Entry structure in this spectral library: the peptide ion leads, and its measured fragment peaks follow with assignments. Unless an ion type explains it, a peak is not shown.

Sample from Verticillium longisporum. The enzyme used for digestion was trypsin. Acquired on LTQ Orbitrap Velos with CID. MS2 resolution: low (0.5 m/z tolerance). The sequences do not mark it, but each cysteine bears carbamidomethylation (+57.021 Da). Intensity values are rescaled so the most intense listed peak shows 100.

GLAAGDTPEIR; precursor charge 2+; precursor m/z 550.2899
mass=175.32 ab=6.3 ion=y1
mass=242.18 ab=8.9 ion=b3
mass=288.23 ab=6.9 ion=y2
mass=313.04 ab=22.7 ion=b4
mass=370.12 ab=4.6 ion=b5
mass=465.32 ab=22.5 ion=y9(2+)
mass=467.31 ab=11.1 ion=b6-H2O
mass=485.05 ab=20.0 ion=b6
mass=514.38 ab=44.3 ion=y4
mass=541.24 ab=99.3 ion=precursor-H2O(2+)
mass=568.32 ab=11.9 ion=b7-H2O
mass=586.24 ab=12.9 ion=b7
mass=615.40 ab=19.7 ion=y5
mass=730.58 ab=19.8 ion=y6
mass=787.45 ab=100.0 ion=y7
mass=812.51 ab=4.2 ion=b9
mass=840.41 ab=3.8 ion=y8-H2O
mass=858.38 ab=35.0 ion=y8
mass=911.59 ab=3.1 ion=y9-H2O
mass=925.45 ab=8.4 ion=b10
mass=929.66 ab=9.7 ion=y9
ID confidence: secure

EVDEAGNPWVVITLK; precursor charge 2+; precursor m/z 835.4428
mass=316.16 ab=27.0 ion=a3
mass=474.21 ab=16.0 ion=y4
mass=478.14 ab=7.8 ion=y8(2+)
mass=535.38 ab=29.2 ion=y9(2+)
mass=544.14 ab=12.2 ion=b5
mass=573.29 ab=20.1 ion=y5
mass=601.40 ab=7.8 ion=b6
mass=714.96 ab=77.8 ion=b7
mass=721.42 ab=16.6 ion=y13(2+)
mass=955.60 ab=100.0 ion=y8
mass=1069.57 ab=17.7 ion=y9
mass=1126.76 ab=24.6 ion=y10
mass=1196.31 ab=16.8 ion=b11
mass=1309.70 ab=12.0 ion=b12 or y12-NH3
ID confidence: secure

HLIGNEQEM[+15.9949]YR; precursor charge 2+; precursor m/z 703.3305
mass=223.25 ab=6.6 ion=a2
mass=251.30 ab=28.2 ion=b2
mass=338.21 ab=2.4 ion=y2
mass=346.42 ab=26.2 ion=b3-H2O
mass=364.48 ab=6.8 ion=b3
mass=421.22 ab=2.7 ion=b4
mass=485.29 ab=7.4 ion=y3
mass=535.49 ab=2.1 ion=b5
mass=614.37 ab=6.5 ion=y4
mass=634.99 ab=7.7 ion=y10(2+)
mass=647.46 ab=3.7 ion=b6-NH3
mass=664.35 ab=7.4 ion=b6
mass=665.51 ab=2.5 ion=b6 isotope
mass=694.32 ab=38.1 ion=precursor-H2O(2+)
mass=742.19 ab=20.1 ion=y5
mass=792.49 ab=2.0 ion=b7
mass=871.62 ab=4.4 ion=y6
mass=921.57 ab=7.0 ion=b8
mass=985.57 ab=6.0 ion=y7
mass=1042.50 ab=57.3 ion=y8
mass=1043.55 ab=7.6 ion=y8 isotope
mass=1068.50 ab=2.2 ion=b9
mass=1138.61 ab=3.0 ion=y9-NH3
mass=1155.54 ab=100.0 ion=y9
mass=1156.62 ab=10.8 ion=y9 isotope
mass=1214.57 ab=2.1 ion=b10-NH3
mass=1231.58 ab=2.7 ion=b10
mass=1268.77 ab=9.0 ion=y10
ID confidence: secure

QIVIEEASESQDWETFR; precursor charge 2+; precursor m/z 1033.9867
mass=322.19 ab=3.5 ion=y2
mass=423.19 ab=18.7 ion=y3
mass=534.25 ab=5.6 ion=y4-H2O
mass=552.40 ab=33.1 ion=y4
mass=694.46 ab=3.8 ion=b6-H2O
mass=695.44 ab=4.7 ion=b6-NH3
mass=738.44 ab=26.2 ion=y5
mass=739.50 ab=3.0 ion=y5 isotope
mass=766.46 ab=7.8 ion=b7-NH3
mass=783.27 ab=11.9 ion=b7
mass=835.35 ab=5.7 ion=y6-H2O
mass=852.25 ab=3.0 ion=b8-H2O
mass=853.40 ab=31.3 ion=y6
mass=870.24 ab=11.0 ion=b8
mass=964.20 ab=11.1 ion=y7-NH3
mass=981.53 ab=43.9 ion=y7
mass=999.38 ab=26.4 ion=b9
mass=1024.82 ab=8.4 ion=precursor-H2O(2+)
mass=1050.56 ab=5.0 ion=y8-H2O
mass=1068.45 ab=100.0 ion=y8
mass=1086.47 ab=7.3 ion=b10
mass=1196.50 ab=4.5 ion=b11-H2O
mass=1197.49 ab=20.2 ion=y9
mass=1214.50 ab=11.5 ion=b11
mass=1215.57 ab=2.9 ion=b11 isotope
mass=1266.57 ab=7.3 ion=y10-H2O
mass=1284.54 ab=45.0 ion=y10
mass=1285.62 ab=7.5 ion=y10 isotope
mass=1311.59 ab=4.5 ion=b12-H2O
mass=1355.74 ab=16.1 ion=y11
mass=1466.46 ab=3.4 ion=y12-H2O
mass=1484.51 ab=14.7 ion=y12
mass=1497.49 ab=6.3 ion=b13-H2O
mass=1515.62 ab=24.7 ion=b13
mass=1516.71 ab=3.5 ion=b13 isotope
mass=1613.65 ab=17.9 ion=y13
mass=1644.71 ab=19.1 ion=b14
mass=1726.70 ab=10.1 ion=y14
mass=1874.76 ab=5.7 ion=b16-H2O
mass=1892.67 ab=12.9 ion=b16
ID confidence: secure

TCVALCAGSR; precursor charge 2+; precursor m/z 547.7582
mass=175.18 ab=4.4 ion=y1
mass=234.11 ab=3.5 ion=a2
mass=262.04 ab=36.2 ion=b2 or y2
mass=319.32 ab=18.9 ion=y3
mass=361.17 ab=20.7 ion=b3
mass=390.43 ab=13.7 ion=y4
mass=414.21 ab=5.0 ion=b4-H2O
mass=432.29 ab=14.3 ion=b4
mass=497.32 ab=5.1 ion=y9(2+)
mass=532.44 ab=5.7 ion=y5-H2O
mass=533.32 ab=12.0 ion=y5-NH3
mass=663.46 ab=34.6 ion=y6
mass=705.34 ab=6.0 ion=b6
mass=734.48 ab=100.0 ion=y7
mass=735.45 ab=6.4 ion=y7 isotope
mass=758.40 ab=3.8 ion=b7-H2O
mass=776.38 ab=28.0 ion=b7
mass=833.44 ab=90.9 ion=y8 or b8
mass=920.33 ab=3.7 ion=b9
ID confidence: secure